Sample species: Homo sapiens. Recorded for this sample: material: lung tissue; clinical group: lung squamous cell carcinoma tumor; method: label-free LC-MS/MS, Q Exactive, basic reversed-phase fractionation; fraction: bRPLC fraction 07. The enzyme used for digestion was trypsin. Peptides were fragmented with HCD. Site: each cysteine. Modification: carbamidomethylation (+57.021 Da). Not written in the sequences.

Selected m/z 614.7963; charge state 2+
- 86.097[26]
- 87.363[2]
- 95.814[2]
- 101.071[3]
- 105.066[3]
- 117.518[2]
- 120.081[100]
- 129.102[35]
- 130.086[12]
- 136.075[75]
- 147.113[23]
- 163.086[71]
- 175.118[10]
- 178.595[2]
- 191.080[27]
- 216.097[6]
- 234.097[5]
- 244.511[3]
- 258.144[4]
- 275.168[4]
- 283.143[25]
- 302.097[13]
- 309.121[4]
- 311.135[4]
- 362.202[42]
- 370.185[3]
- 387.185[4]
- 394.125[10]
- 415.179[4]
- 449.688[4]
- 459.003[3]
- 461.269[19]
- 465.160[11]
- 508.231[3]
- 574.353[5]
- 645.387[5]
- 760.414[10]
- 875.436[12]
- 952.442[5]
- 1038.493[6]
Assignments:
120.081 → imm F
136.075 → imm Y
163.086 → a1
362.202 → y3
129.102 → y1-H2O
191.080 → b1
86.097 → imm L/I
147.113 → y1
461.269 → y4
302.097 → int. DDA
130.086 → y1-NH3
875.436 → y8
465.160 → int. YDDA
760.414 → y7
216.097 → int. SQ
1038.493 → y9
645.387 → y6
574.353 → y5
415.179 → int. DDAI
275.168 → y2
258.144 → y2-NH3
101.071 → imm Q
Best match: (carb)-FYDDAIVSQK
Confidence in the match: 0.99
Modifications: carbamylation on the N-terminus | Elemental formula: C55H81N13O19 | Calculated mass: 1227.5772 Da | From protein: U5 small nuclear ribonucleoprotein 200 kDa helicase (SNRNP200, O75643) | Residues: 275-284 | Neutral mass: 1227.578 Da | Residues whose order the peaks leave open: none